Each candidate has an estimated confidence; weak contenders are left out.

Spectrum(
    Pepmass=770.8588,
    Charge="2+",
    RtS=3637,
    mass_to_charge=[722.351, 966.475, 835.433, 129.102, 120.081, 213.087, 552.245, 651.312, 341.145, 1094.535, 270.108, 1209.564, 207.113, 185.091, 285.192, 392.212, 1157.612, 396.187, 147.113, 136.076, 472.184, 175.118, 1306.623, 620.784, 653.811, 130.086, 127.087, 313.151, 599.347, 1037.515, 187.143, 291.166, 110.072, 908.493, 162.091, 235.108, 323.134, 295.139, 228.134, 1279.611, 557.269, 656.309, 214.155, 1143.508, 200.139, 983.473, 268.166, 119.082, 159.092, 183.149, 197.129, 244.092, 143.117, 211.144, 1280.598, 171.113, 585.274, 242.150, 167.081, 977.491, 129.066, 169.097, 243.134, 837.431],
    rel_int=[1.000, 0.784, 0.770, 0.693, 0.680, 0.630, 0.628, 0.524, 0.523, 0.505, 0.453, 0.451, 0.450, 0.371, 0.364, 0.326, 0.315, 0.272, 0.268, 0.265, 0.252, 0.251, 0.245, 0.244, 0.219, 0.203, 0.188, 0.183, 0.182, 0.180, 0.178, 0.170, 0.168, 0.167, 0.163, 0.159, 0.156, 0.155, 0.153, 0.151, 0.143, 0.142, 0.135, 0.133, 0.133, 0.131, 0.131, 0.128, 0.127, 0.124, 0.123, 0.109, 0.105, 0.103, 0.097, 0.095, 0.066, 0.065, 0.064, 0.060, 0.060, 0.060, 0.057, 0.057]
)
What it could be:
1) FSPDGAMLAVC[Carbamidomethyl]TGSK	0.99
Modifications: carbamidomethylation on C11
Formula: C65H105N17O22S2
Precursor mass error: -2.0 ppm
Cleavages seen: 12 of 14
Protein match: Actin-interacting protein 1 (DPMN_067176, A0A9D4BL51)
Position in protein: 494-508
Precursor neutral mass: 1539.703 Da
Identified fragments:
y1 147.113
y3 291.166
y4 392.212
y5 552.245
y6 651.312
y7 722.351
y8 835.433
y9 966.475
y10 1037.515
y11 1094.535
y12 1209.564
y13 1306.623
y13^2+ 653.811
b2 235.108
y1-H2O 129.102
y1-NH3 130.086
a2 207.113
int GA 129.066
int AV-CO 143.117
int SP-H2O 167.081
int AV 171.113
int SP 185.091
int PD 213.087
int DGA 244.092
int PDG 270.108
int PDGA 341.145
int PDGAM 472.184
int PDGAML 585.274
immonium F 120.081

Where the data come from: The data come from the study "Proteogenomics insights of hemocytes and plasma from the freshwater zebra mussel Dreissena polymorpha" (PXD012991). The origin of the sample is Dreissena polymorpha. Digestion of the proteins employed trypsin. Data were collected on Q Exactive.